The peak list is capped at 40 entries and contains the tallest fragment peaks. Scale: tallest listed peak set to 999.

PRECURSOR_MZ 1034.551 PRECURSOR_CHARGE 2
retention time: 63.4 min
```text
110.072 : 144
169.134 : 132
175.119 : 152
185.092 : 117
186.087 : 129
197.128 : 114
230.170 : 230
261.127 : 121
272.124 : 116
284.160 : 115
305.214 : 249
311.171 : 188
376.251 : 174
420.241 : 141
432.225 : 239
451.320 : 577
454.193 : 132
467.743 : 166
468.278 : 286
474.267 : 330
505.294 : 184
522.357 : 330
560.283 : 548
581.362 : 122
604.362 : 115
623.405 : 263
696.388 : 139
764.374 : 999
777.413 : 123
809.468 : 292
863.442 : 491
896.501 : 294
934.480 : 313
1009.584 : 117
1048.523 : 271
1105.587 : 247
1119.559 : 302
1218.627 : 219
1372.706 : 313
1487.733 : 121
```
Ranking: {"(+304.21)-YIN(+0.98)ENLIVNTDELGR": "60%"}
Ion assignments: 175.119 is y_1 | 305.214 is intact tag | 468.278 is b_1 | 474.267 is y_4 | 581.362 is b_2 | 696.388 is b_3 | 1372.706 is y_12 | 1487.733 is y_13

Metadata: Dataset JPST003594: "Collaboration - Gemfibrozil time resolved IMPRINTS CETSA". Material from Homo sapiens was analysed. Experimental condition: strain: PC3; fraction: 5. The proteins were cleaved with trypsin. Fragment spectra were generated by HCD and measured on Q Exactive.